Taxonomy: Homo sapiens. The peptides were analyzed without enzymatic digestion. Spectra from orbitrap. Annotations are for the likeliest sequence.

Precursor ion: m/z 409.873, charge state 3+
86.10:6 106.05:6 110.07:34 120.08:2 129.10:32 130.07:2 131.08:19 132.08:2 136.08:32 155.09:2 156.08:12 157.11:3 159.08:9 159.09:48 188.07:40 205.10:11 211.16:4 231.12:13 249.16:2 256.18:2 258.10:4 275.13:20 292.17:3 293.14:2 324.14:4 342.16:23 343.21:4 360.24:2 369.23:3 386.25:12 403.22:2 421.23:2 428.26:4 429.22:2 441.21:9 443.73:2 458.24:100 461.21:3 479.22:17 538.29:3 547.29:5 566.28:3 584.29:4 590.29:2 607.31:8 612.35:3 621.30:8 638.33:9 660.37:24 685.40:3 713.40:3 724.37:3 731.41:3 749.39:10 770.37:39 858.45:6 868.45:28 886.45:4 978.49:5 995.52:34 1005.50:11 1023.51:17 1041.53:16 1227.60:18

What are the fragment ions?
205.10 [y1], 342.16 [y2], 479.22 [y3], 607.31 [y4], 770.37 [y5], 256.18 [b2], 343.21 [b3], 458.24 [b4], 621.30 [b5], 749.39 [b6], 886.45 [b7], 443.73 [b7^2], 1023.51 [b8], 324.14 [y2-H2O], 461.21 [y3-H2O], 590.29 [y4-NH3], 441.21 [b4-NH3], 868.45 [b7-H2O], 1005.50 [b8-H2O], 858.45 [a7], 995.52 [a8], 1227.60 [precursor], 275.13 [int. HH], 292.17 [int. YK], 403.22 [int. KHH], 566.28 [int. YKHH], 110.07 [immonium H], 136.08 [immonium Y], 159.09 [immonium W]

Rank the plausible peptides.
RVSDYKHHW
Confidence: 99%

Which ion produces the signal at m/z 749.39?
Ion b6 is the peak at m/z 749.39: the first 6 residues (RVSDYK), charge 1+.

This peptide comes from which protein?
Phospholipid phosphatase 1 (PLPP1, O14494), residues 217 to 225 (not unique: other genes encoding it, 1).